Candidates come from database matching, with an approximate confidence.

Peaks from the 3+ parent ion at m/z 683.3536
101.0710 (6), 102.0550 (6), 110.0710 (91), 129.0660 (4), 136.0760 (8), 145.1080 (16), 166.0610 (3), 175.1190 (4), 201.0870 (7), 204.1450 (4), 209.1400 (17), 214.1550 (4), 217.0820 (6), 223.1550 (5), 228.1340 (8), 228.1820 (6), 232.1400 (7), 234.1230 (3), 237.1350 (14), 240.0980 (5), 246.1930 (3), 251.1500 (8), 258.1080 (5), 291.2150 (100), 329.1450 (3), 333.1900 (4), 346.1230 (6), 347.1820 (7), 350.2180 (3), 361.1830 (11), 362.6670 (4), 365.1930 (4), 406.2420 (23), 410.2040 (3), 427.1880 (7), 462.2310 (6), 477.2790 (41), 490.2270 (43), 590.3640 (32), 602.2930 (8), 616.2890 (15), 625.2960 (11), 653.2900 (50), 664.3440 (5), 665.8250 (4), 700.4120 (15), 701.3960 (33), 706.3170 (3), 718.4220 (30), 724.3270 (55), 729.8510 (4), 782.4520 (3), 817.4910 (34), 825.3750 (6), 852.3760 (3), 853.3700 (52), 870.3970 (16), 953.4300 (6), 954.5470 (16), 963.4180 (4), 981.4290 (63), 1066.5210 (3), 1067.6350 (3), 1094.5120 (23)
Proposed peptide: [+144.1021]-SEEYAEQLHVQLADK[+144.1021]
ID confidence: near certain, 99%
PTMs: an iTRAQ 4-plex tag on the N-terminus and an iTRAQ 4-plex tag on K15; Calculated monoisotopic mass: 2047.0466 Da; Precursor error: -3.7 ppm; Cleavages seen: 14 of 14; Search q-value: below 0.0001; Neutral mass: 2047.039 Da
Assigned peaks:
y1: 291.2150
immonium H: 110.0710
b7: 981.4290
b5: 724.3270
b6: 853.3700
b4: 653.2900
b3: 490.2270
y3: 477.2790
y6: 817.4910
y5-17: 701.3960
y4: 590.3640
y5: 718.4220
y2: 406.2420
b8: 1094.5120
internal HV-28: 209.1400
whole tag: 145.1080
y7: 954.5470
y5-18: 700.4120
b9^2+: 616.2890
internal HV: 237.1350
a4: 625.2960
b2: 361.1830
internal LH: 251.1500
immonium Y: 136.0760
internal VQ: 228.1340
internal AE: 201.0870
b1: 232.1400
immonium Q: 101.0710
immonium E: 102.0550
a3: 462.2310
a6: 825.3750
a7: 953.4300
internal EQ: 258.1080
internal LH-28: 223.1550
internal EQ-18: 240.0980
internal HVQ: 365.1930
a1: 204.1450
b7-18: 963.4180
b11^2+: 729.8510
b10^2+: 665.8250
a2: 333.1900
y8: 1067.6350
internal AEQ: 329.1450
b5-18: 706.3170
internal LHV: 350.2180
a8: 1066.5210

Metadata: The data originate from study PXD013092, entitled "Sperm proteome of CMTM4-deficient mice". The sample originates from Mus musculus. Sample details: material: sperm; itraq mix: Cmtm4 knockout and wild type. Proteins were digested with trypsin. Measured on Q Exactive.